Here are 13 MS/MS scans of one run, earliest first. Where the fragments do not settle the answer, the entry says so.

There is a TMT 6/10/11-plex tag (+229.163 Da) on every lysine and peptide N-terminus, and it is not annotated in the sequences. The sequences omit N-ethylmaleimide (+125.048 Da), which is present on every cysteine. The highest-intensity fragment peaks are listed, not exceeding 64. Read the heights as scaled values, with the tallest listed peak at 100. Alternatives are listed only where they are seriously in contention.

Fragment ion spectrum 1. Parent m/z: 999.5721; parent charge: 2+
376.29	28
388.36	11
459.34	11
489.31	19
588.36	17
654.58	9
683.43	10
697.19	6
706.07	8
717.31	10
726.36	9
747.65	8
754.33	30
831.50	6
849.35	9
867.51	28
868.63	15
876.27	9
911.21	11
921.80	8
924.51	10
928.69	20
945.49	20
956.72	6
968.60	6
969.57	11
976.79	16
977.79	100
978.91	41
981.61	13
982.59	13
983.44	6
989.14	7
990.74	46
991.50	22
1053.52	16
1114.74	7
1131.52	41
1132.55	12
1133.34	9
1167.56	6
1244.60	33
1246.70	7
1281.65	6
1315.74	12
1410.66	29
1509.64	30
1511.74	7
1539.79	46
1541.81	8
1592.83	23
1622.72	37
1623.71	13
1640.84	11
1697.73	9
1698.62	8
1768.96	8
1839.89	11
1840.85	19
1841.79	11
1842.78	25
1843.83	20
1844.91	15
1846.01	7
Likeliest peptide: ASAE(-h2o)LALGENNEVLK (0.85) / AS(-h2o)AELALGENNEVLK (0.05)
These differ only in where the modification sits.
PTMs: dehydration on E4
Formula: C82[13C]8H150N20[15N]2O28
Species: Mus musculus
Annotation (top candidate):
mz,ion
376.29,y1
489.31,y2
588.36,y3
717.31,y4
831.50,y5
945.49,y6
1131.52,y8
1244.60,y9
1315.74,y10
1539.79,y12
1697.73,y14
388.36,b2
459.34,b3
683.43,b5
754.33,b6
867.51,b7
924.51,b8
1053.52,b9
1167.56,b10
1281.65,b11
1410.66,b12
1509.64,b13
1622.72,b14
1592.83,y13-H2O
726.36,a6
849.35,b7-H2O or y14(2+)
990.74,p-H2O(2+)
868.63,b7+i
1132.55,y8+i
1623.71,b14+i
1698.62,y14+i

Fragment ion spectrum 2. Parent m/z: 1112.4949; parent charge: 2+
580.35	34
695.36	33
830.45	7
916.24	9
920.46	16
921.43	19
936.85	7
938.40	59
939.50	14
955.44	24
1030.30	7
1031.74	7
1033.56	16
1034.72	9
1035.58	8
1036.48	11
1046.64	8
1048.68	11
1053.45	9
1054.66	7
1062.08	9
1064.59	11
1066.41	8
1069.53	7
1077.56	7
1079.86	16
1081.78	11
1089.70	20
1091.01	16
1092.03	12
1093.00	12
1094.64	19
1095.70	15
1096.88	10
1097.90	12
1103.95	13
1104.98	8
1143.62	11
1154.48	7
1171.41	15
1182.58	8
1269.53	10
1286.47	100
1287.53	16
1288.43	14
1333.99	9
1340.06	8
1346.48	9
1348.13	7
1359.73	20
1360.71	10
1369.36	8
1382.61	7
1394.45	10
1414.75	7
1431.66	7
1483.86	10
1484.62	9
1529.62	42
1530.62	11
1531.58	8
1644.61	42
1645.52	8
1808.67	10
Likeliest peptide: WNGNED(-h2o)MIDQDDLYER (0.35)
Annotation:
mz,ion
580.35,y4
695.36,y5
938.40,y7
1053.45,y8
1394.45,y11
1808.67,y15
830.45,b5
1171.41,b8
1286.47,b9
1414.75,b10
1529.62,b11
1644.61,b12
920.46,y7-H2O
921.43,y7-NH3
1036.48,y8-NH3
1154.48,b8-NH3
1269.53,b9-NH3
1030.30,a7
939.50,y7+i
1287.53,b9+i
1530.62,b11+i
1645.52,b12+i

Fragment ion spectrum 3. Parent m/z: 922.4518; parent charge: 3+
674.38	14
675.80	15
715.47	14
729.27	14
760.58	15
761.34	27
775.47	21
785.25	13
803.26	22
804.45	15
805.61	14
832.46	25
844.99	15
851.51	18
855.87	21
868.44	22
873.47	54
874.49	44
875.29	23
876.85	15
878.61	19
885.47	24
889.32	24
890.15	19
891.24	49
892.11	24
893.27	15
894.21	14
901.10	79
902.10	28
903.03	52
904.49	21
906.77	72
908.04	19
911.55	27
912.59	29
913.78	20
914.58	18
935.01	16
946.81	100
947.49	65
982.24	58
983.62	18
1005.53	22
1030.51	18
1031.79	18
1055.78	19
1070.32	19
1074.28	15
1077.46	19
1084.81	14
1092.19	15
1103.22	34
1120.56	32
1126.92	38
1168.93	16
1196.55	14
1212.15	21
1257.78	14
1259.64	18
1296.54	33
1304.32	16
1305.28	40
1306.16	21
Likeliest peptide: LSLMEPESEFRDIDNPSAEAER selected as M+1 (0.55) / LSLMEPESEFRDIDN(deam)PSAEAER (0.10)
Annotation (top candidate):
mz,ion
873.47,y8
760.58,y13(2+)
868.44,y15(2+)
674.38,b4
832.46,b12(2+)
946.81,b14(2+)

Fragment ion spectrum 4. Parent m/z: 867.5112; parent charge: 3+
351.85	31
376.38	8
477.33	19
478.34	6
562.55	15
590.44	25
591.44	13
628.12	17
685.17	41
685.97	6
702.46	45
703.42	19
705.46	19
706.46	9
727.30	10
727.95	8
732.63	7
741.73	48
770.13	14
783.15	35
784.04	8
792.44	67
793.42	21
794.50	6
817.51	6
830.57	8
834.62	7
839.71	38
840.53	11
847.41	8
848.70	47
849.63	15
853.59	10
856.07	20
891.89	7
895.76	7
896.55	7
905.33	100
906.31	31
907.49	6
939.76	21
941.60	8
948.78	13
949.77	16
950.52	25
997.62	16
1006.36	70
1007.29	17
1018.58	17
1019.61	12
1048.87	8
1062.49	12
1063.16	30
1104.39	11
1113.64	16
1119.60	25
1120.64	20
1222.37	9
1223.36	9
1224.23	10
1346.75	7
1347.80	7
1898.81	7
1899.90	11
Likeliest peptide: KN(deam)GGLGHMNITLLSDITK (0.95)
PTMs: deamidation on N2
Formula: C106[13C]12H201N26[15N]3O33S
Species: Mus musculus
Annotation:
mz,ion
376.38,y1
477.33,y2
590.44,y3
705.46,y4
792.44,y5
1018.58,y7
1119.60,y8
1346.75,y10
950.52,y16(2+)
702.46,b2
351.85,b2(2+)
562.55,b7(2+)
685.17,b9(2+)
741.73,b10(2+)
848.70,b12(2+)
905.33,b13(2+)
948.78,b14(2+)
1006.36,b15(2+)
1062.49,b16(2+)
732.63,b10-H2O(2+)
783.15,b11-H2O(2+)
839.71,b12-H2O(2+)
939.76,b14-H2O(2+)
1104.39,b17-H2O(2+)
478.34,y2+i
591.44,y3+i
703.42,b2+i
706.46,y4+i
793.42,y5+i
1019.61,y7+i
1120.64,y8+i
1347.80,y10+i

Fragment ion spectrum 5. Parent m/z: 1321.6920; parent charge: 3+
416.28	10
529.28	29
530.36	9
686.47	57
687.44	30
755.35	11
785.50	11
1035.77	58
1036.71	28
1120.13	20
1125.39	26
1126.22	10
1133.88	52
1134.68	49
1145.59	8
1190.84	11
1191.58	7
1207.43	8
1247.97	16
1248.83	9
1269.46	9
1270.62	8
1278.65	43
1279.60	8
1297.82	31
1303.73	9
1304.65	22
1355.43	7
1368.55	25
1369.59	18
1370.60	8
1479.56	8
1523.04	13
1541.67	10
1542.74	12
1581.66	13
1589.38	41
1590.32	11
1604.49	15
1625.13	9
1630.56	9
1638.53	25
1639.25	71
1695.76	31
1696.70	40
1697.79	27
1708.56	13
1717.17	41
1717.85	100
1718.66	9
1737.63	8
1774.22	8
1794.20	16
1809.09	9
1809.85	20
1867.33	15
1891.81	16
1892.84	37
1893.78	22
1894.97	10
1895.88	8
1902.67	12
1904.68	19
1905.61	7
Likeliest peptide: DALPEYSTFDVN(deam)MKPVPQEACQEVPVNK selected as M+1 (0.50) / DALPEYSTFDVNMKPVPQ(deam)EACQEVPVNK selected as M+1 (0.35)
Species: Mus musculus
Annotation (top candidate):
mz,ion
686.47,y4
785.50,y5
1695.76,y12
1891.81,y14
1190.84,y16(2+)
1247.97,y17(2+)
1297.82,y18(2+)
1355.43,y19(2+)
1479.56,y21(2+)
1523.04,y22(2+)
1604.49,y23(2+)
1717.85,y25(2+)
1145.59,y25(3+)
1774.22,y26(2+)
1809.85,y27(2+)
416.28,b2
529.28,b3
755.35,b5
1368.55,b10
1035.77,b14(2+)
1133.88,b16(2+)
1589.38,b23(2+)
1639.25,b24(2+)
1794.20,b27(2+)
1581.66,y11-NH3
1696.70,b13-NH3
1125.39,y15(2+) or b16-H2O(2+)
530.36,b3+i
687.44,y4+i
1369.59,b10+i
1697.79,b13-NH3+i

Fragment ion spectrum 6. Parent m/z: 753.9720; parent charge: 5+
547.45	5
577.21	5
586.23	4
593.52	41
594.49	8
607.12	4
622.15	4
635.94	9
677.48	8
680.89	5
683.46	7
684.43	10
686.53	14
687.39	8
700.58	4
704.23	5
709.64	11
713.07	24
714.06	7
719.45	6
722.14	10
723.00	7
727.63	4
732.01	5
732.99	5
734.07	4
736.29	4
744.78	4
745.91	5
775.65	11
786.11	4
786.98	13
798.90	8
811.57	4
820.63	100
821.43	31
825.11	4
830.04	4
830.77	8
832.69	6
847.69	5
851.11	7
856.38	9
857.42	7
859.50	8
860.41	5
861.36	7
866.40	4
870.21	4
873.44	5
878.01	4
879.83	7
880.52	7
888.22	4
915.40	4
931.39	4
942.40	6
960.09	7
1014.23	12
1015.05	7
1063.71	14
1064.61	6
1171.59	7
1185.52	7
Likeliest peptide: LGLGIDEDEVTAEEPSAAVPDEIPPLEGDEDASR selected as M+1 (0.90)
PTMs: only the fixed ones
Formula: C157[13C]4H255N38[15N]O64
Species: Mus musculus
Annotation:
mz,ion
577.21,y5
1185.52,y11
593.52,y11(2+)
820.63,y15(2+)
683.46,b5
1171.59,b9
635.94,b10(2+)
686.53,b11(2+)
722.14,b12(2+)
1014.23,b18(2+)
1063.71,b19(2+)

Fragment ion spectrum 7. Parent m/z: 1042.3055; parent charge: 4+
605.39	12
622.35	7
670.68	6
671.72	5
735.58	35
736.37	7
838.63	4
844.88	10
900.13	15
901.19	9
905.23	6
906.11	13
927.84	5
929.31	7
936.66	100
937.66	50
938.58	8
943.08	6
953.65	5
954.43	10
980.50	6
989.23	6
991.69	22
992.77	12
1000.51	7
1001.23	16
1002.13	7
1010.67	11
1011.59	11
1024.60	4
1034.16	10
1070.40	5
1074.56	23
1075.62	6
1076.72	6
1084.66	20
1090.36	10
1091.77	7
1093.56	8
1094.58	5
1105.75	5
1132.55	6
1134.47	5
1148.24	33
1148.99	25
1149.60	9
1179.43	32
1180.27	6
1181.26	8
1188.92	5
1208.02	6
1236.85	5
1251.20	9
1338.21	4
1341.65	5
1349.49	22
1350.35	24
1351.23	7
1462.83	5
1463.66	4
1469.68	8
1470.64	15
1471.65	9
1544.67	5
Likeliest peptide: FILD(-h2o)GWHEMEPENPLFQPSPSMNNLVAQKK (0.30) / FILDGWHE(-h2o)MEPENPLFQPSPSMNNLVAQKK (0.05)
These differ only in where the modification sits.
Annotation (top candidate):
mz,ion
936.66,y13(2+)
1074.56,y15(2+)
1179.43,y17(2+)
1349.49,y20(2+)
900.13,y20(3+)
605.39,b8(2+)
1469.68,b10
735.58,b10(2+)
954.43,b14(2+)
1010.67,b15(2+)
1148.24,b17(2+)

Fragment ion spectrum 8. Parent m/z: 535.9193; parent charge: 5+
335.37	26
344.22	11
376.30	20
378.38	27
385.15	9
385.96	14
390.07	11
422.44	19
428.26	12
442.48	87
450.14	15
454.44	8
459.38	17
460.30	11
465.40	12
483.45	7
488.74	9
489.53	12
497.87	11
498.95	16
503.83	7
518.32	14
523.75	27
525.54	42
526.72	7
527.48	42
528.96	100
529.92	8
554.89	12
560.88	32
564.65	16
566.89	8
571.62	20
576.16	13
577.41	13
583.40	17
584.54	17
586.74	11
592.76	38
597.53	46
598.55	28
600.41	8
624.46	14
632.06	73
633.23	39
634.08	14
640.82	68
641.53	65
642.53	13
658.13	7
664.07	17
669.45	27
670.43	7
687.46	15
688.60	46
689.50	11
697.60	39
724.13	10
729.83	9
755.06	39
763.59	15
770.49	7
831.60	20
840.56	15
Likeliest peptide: unidentified

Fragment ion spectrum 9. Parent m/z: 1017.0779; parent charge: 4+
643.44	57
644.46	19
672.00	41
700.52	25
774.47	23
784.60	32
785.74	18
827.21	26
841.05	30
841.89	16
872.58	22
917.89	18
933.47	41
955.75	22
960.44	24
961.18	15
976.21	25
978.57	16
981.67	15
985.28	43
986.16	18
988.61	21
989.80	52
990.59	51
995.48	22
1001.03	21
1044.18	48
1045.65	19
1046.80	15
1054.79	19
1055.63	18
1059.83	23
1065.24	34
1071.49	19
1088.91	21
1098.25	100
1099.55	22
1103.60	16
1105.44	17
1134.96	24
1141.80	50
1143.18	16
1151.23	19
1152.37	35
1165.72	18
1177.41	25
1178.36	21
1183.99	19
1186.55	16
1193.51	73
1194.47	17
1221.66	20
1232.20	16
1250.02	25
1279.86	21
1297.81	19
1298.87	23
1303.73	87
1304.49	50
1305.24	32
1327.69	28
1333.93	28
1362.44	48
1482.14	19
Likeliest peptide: no confident match

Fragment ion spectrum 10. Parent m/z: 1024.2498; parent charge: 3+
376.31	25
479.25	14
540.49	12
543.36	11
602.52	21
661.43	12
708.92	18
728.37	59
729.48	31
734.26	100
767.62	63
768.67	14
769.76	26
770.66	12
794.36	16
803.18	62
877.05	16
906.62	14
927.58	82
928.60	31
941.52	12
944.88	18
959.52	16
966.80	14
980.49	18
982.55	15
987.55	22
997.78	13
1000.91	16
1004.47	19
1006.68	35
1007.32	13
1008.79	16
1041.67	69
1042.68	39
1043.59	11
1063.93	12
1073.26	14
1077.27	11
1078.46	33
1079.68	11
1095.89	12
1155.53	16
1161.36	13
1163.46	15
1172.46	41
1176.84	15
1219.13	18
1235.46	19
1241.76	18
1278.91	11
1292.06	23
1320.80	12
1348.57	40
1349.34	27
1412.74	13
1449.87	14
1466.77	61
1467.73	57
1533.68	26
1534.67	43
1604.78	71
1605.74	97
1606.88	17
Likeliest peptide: Q(deam)QGPSPPGVQLDVAPQSLNPEVLLK (0.45) / QQ(deam)GPSPPGVQLDVAPQSLNPEVLLK (0.25) / QQGPSPPGVQ(deam)LDVAPQSLNPEVLLK (0.10)
These differ only in where the modification sits.
Annotation (top candidate):
mz,ion
376.31,y1
602.52,y3
927.58,y6
1041.67,y7
1241.76,y9
1466.77,y11
734.26,y11(2+)
769.76,y12(2+)
1172.46,y20(2+)
728.37,b5
1078.46,b9
1533.68,b13
767.62,b13(2+)
1604.78,b14
803.18,b14(2+)
1235.46,b22(2+)
1292.06,b23(2+)
1348.57,b24(2+)
1449.87,y11-NH3
708.92,b12-H2O(2+)
906.62,b16-H2O(2+)
1006.68,b18-H2O(2+)
1176.84,b21-H2O(2+)
729.48,b5+i
928.60,y6+i
1042.68,y7+i
1467.73,y11+i

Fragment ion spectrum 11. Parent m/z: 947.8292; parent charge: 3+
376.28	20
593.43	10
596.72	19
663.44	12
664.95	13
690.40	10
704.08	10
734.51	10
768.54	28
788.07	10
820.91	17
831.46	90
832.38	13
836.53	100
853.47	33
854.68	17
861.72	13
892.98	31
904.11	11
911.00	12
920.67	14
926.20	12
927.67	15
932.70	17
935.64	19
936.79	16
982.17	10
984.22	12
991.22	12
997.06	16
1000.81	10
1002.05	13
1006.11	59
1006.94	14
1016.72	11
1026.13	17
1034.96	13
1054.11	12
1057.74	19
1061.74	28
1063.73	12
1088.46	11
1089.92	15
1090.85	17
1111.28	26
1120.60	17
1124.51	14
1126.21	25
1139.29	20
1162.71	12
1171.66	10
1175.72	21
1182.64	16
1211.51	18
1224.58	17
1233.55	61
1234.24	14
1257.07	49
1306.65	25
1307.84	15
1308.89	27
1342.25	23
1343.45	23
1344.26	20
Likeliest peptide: VYEGSILEADCDILIPAASEK and a sodium ion in place of a proton (+21.982 Da), position not fixed by the fragments (0.90)
Species: Mus musculus
Annotation:
mz,ion
376.28,y1
663.44,y4
734.51,y5
831.46,y6
1057.74,y8
768.54,y11(2+)
861.72,y13(2+)
926.20,y14(2+)
1111.28,y18(2+)
1175.72,y19(2+)
1257.07,y20(2+)
1120.60,b8
1306.65,b10
836.53,b12(2+)
892.98,b13(2+)
1006.11,b15(2+)
1233.55,b20(2+)
997.06,b15-H2O(2+)
1224.58,b20-H2O(2+)
593.43,a3
832.38,y6+i
1307.84,b10+i

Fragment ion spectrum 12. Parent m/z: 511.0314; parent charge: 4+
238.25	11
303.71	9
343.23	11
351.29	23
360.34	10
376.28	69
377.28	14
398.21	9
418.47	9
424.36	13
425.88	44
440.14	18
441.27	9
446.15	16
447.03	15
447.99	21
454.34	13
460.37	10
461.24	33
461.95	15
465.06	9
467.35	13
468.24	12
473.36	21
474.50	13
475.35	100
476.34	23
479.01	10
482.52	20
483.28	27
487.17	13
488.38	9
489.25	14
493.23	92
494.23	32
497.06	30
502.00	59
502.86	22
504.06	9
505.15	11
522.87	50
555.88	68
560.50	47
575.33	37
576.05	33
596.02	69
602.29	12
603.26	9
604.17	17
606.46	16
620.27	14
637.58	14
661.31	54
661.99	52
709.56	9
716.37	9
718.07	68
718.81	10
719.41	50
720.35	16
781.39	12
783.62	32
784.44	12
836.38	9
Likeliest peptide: TAMSVMADLGDLMVK selected as M+1 (0.99)
PTMs: only the fixed ones
Formula: C82[13C]8H156N18[15N]2O26S3
Species: Mus musculus
Annotation:
mz,ion
376.28,y1
475.35,y2
606.46,y3
560.50,y8(2+)
596.02,y9(2+)
620.27,b4
461.24,b7(2+)
575.33,b9(2+)
718.07,b12(2+)
783.62,b13(2+)
602.29,b4-H2O
661.31,b11(2+) or y10(2+)
719.41,y4 or b5
377.28,y1+i
476.34,y2+i

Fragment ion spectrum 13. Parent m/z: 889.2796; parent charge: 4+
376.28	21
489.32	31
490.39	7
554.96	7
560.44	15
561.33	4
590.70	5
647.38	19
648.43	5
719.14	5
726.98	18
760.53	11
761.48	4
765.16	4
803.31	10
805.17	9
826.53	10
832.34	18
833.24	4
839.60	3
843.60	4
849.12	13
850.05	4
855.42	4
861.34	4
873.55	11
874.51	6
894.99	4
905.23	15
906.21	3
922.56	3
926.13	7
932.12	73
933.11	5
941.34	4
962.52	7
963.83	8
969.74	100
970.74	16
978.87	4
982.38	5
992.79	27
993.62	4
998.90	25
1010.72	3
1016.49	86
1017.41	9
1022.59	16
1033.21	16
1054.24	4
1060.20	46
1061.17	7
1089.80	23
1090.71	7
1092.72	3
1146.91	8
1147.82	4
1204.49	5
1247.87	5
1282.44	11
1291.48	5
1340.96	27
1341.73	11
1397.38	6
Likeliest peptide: KVPILVAQEGDSLQQLNDSSVIISALK selected as M+1 (0.90)
PTMs: only the fixed ones
Formula: C150[13C]12H277N36[15N]3O48
Species: Mus musculus
Annotation:
mz,ion
376.28,y1
489.32,y2
560.44,y3
647.38,y4
760.53,y5
873.55,y6
554.96,b6(2+)
719.14,b9(2+)
805.17,b11(2+)
905.23,b13(2+)
1033.21,b15(2+)
1089.80,b16(2+)
1146.91,b17(2+)
1247.87,b19(2+)
1340.96,b21(2+)
1397.38,b22(2+)
1282.44,b20-H2O(2+)
490.39,y2+i
561.33,y3+i
648.43,y4+i
761.48,y5+i
874.51,y6+i

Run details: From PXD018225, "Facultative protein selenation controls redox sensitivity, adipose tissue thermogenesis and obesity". Sample origin: Mus musculus. For digestion, trypsin was used. Setup: LTQ Orbitrap Velos, CID. MS2 resolution: low (0.5 m/z tolerance).